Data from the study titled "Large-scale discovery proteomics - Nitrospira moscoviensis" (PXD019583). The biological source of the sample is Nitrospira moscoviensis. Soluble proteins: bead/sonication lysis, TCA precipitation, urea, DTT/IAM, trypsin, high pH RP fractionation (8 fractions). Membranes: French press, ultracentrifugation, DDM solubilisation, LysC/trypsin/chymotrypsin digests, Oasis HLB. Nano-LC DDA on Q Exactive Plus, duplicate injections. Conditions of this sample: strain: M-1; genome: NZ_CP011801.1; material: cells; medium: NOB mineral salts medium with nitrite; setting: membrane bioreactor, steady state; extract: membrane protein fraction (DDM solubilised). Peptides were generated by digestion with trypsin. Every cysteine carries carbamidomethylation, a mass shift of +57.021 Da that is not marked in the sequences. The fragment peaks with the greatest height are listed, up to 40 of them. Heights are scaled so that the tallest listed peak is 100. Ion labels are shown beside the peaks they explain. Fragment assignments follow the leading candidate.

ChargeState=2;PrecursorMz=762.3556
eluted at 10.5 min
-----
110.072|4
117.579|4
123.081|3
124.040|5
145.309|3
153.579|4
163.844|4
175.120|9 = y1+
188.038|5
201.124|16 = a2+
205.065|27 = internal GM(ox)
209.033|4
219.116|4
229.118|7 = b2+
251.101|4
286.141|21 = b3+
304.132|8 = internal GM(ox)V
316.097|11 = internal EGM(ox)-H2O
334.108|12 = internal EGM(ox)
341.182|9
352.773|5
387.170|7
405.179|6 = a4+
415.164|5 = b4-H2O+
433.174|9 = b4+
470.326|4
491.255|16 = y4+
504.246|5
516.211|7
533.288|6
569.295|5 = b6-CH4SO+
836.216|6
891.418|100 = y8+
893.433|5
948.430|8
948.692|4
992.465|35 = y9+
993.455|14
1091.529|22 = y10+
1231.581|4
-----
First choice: VEGM(ox)VTPSTDQSTR
Match confidence: 0.99
Elemental formula: C60H102N18O26S | Calculated monoisotopic mass: 1522.6933 Da | Explained intensity: 71% | Bonds covered: 7 of 13 | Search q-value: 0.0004 | Protein match: Lipoprotein (NITMOv2_1165, A0A0K2G9E7) | Position in protein: 90-103 | Organism: Nitrospira moscoviensis | Stretches of unproven order: V1-E2, P7-D10, Q11-T13